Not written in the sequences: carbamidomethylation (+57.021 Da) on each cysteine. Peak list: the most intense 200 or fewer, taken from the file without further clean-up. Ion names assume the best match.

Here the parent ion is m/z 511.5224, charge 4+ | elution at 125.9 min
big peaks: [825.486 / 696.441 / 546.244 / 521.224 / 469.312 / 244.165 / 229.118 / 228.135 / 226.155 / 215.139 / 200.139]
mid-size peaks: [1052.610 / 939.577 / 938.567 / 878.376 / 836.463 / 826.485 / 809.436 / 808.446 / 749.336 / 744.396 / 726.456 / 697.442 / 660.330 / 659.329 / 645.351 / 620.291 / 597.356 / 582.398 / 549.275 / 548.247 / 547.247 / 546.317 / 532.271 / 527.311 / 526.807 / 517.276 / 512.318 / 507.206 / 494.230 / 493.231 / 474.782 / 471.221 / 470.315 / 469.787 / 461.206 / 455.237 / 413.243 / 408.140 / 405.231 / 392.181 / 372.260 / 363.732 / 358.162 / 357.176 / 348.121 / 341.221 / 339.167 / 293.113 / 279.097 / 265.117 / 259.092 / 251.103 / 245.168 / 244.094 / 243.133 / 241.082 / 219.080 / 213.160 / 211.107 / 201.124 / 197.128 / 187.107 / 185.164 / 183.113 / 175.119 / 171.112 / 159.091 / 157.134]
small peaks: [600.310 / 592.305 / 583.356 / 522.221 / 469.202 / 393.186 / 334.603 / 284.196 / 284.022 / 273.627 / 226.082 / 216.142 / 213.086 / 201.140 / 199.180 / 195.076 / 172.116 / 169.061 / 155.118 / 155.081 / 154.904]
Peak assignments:
- 244.17: y2+ +PK
- 372.26: y3+ +K
- 469.31: y4+ +P
- 582.40: y5+ +I
- 696.44: y6+ +N
- 825.49: y7+ +E
- 413.24: y7++
- 938.57: y8+ +L
- 469.79: y8++
- 1052.61: y9+ +N
- 526.81: y9++
- 583.36: y10++ +I
- 229.12: b2+ +ID
- 392.18: b3+ +Y
- 521.22: b4+ +E
- 620.29: b5+ +V
- 749.34: b6+ +E
- 878.38: b7+ +E
- 226.16: y2-H2O+
- 211.11: b2-H2O+
- 201.12: a2+
- 493.23: a4+
- 339.17: internal-EIN-H2O
- 341.22: internal-INL
- 357.18: internal-EIN
- 358.16: internal-EVE
- 408.14: internal-DYE
- 471.22: internal-NLEN
- 507.21: internal-DYEV
- 245.17: y2+ iso1
- 393.19: b3+ iso1
- 470.32: y4+ iso1
- 494.23: a4+ iso1
- 527.31: y9++ iso1
- 697.44: y6+ iso1
- 826.49: y7+ iso1
- 939.58: y8+ iso1
Call: IDYEVEEINLENIPKPK
ID confidence: 0.99
Runners-up: nothing close
PTMs: none | Calculated monoisotopic mass: 2042.0572 Da | Precursor mass error: +1.6 ppm | Matched intensity: 47% | Cleavages seen: 14 of 16 | Species: Aquifex aeolicus | Precursor neutral mass: 2042.060 Da
Probably mixed in: AVLELAM[Oxidation]EIPNCR [z=3] - b2+ 171.11, y1+ 175.12, b3+ 284.20, y4+ 546.24, b6+ 597.36, y5+ 659.33, b7+ 744.40

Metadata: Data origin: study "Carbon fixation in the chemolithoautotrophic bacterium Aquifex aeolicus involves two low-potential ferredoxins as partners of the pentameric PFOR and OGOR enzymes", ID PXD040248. This one is from Aquifex aeolicus. The sample: strain: VF5; material: cells; medium: SME mineral medium with thiosulfate under H2/CO2; time: late exponential phase; extract: total protein extract (5% SDS), S-Trap digestion. Digestion was done with trypsin. Setup: Q Exactive, HCD.